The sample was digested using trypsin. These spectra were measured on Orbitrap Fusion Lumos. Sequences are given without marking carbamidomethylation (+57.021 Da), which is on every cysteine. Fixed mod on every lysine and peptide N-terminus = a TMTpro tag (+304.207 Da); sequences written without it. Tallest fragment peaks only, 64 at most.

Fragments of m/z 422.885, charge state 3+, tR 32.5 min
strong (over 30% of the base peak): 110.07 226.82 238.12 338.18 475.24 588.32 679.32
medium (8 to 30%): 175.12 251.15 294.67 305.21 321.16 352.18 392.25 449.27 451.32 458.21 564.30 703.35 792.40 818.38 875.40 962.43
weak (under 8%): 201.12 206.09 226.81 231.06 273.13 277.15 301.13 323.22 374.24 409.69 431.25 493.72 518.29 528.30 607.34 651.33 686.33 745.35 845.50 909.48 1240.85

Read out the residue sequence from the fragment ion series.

The neutral mass is 1265.633 Da for the 3+ precursor at m/z 422.885.

y ladder as read from the C-terminus, with water plus a proton (19.018) as the base:
y1 175.12: +156.10 = R
y2 338.18: +163.06 = Y
y3 475.24: +137.06 = H
y4 588.32: +113.08 = L/I
y5 703.35: +115.03 = D
y6 818.38: +115.03 = maybe D
y7 875.40: +57.02 = G
Subtracting the last y ion from MH+: 391.24 = S with the terminal +304.21

The b series is read from the N-terminus and starts from a proton (1.007):
b1 392.25: +391.24 = S with the terminal +304.21
b2 449.27: +57.02 = G
b3 564.30: +115.03 = maybe D
b4 679.32: +115.02 = D
b5 792.40: +113.08 = L/I
(MH+ - H2O) less the final b ion: 456.23 = an unresolved gap

So far the sequence reads SG{115.03}DLHYR, with masses in place of the unread parts. Read L as L or I.

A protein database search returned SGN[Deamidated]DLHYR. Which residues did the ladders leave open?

115.03 = N[Deamidated] (calculated 115.027)
Calculated mass 1265.633 Da; observed 1265.633 Da.

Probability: 0.99
Ion assignments:
110.07	imm. H
175.12	y1
231.06	int N[Deamidated]D
238.12	y3++
251.15	int LH
273.13	int HY-CO
294.67	y4++
301.13	int HY
305.21	intact tag
321.16	y2-NH3
338.18	y2
352.18	y5++
392.25	b1
409.69	y6++
431.25	b2-H2O
449.27	b2
458.21	y3-NH3
475.24	y3
564.30	b3
588.32	y4
651.33	a4
679.32	b4
686.33	y5-NH3
703.35	y5
792.40	b5
818.38	y6
875.40	y7